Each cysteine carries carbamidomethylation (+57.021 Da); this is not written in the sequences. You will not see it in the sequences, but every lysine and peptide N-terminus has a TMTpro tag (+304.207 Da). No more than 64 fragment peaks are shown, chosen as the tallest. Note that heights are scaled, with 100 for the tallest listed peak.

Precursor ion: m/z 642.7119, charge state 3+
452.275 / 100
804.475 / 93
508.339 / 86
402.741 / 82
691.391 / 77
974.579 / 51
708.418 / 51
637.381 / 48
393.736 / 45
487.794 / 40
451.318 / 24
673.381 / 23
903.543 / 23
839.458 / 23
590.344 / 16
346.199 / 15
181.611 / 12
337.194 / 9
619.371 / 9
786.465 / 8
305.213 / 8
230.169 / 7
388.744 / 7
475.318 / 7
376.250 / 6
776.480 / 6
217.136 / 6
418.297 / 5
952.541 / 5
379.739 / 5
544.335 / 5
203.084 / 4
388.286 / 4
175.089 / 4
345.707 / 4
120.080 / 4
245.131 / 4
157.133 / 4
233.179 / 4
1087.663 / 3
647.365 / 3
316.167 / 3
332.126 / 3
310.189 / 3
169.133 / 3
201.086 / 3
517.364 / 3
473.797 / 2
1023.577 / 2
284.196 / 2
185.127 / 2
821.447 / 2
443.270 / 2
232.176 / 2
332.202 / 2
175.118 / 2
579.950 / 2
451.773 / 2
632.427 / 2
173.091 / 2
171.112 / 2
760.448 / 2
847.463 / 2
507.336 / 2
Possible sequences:
1. AVDTIVAIMAEGK - 0.99
Elemental formula: C73[13C]14H150N16[15N]4O25S | Precursor mass error: -0.7 ppm | Intensity explained: 64% | Backbone bonds with an ion: 12 of 12 | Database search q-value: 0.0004 | Protein: Malignant T-cell-amplified sequence 1 (MCTS1, Q9ULC4) | Species: Homo sapiens | Neutral mass: 1925.114 Da | Termini: one end was not made by the enzyme | Residues whose order the peaks leave open: none
Explained peaks:
452.275 / 100 (unknown)
804.475 / 93 (b5)
508.339 / 86 (y2)
402.741 / 82 (unknown)
691.391 / 77 (b4)
974.579 / 51 (b7)
708.418 / 51 (y4)
637.381 / 48 (y3)
393.736 / 45 (unknown)
487.794 / 40 (unknown)
451.318 / 24 (y1)
673.381 / 23 (b4-H2O)
903.543 / 23 (b6)
839.458 / 23 (y5)
590.344 / 16 (b3)
346.199 / 15 (y4-NH3²⁺)
181.611 / 12 (unknown)
337.194 / 9 (unknown)
619.371 / 9 (y3-H2O)
786.465 / 8 (b5-H2O)
305.213 / 8 (whole tag)
230.169 / 7 (unknown)
388.744 / 7 (unknown)
475.318 / 7 (b2)
376.250 / 6 (b1)
776.480 / 6 (a5)
217.136 / 6 (int(IM-CO))
418.297 / 5 (unknown)
952.541 / 5 (y6)
379.739 / 5 (unknown)
544.335 / 5 (unknown)
203.084 / 4 (int(MA))
388.286 / 4 (unknown)
175.089 / 4 (int(MA-CO))
345.707 / 4 (y4-H2O²⁺)
120.080 / 4 (unknown)
245.131 / 4 (int(IM))
157.133 / 4 (int(AI-CO))
233.179 / 4 (unknown)
1087.663 / 3 (b8)
647.365 / 3 (unknown)
316.167 / 3 (int(AIM))
332.126 / 3 (int(MAE))
310.189 / 3 (y3-H2O²⁺)
169.133 / 3 (unknown)
201.086 / 3 (int(AE))
517.364 / 3 (unknown)
473.797 / 2 (unknown)
1023.577 / 2 (y7)
284.196 / 2 (int(IVA))
185.127 / 2 (int(AI))
821.447 / 2 (y5-H2O)
443.270 / 2 (unknown)
232.176 / 2 (unknown)
332.202 / 2 (unknown)
175.118 / 2 (unknown)
579.950 / 2 (unknown)
451.773 / 2 (unknown)
632.427 / 2 (unknown)
173.091 / 2 (int(AE-CO))
171.112 / 2 (int(VA))
760.448 / 2 (unknown)
847.463 / 2 (unknown)
507.336 / 2 (unknown)

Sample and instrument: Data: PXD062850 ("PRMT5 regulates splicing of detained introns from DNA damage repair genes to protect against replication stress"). The origin of the sample is Homo sapiens. Sample details: material: Merkel cell carcinoma cells. Digestion: trypsin. Spectra from Orbitrap Eclipse, fragmentation method HCD.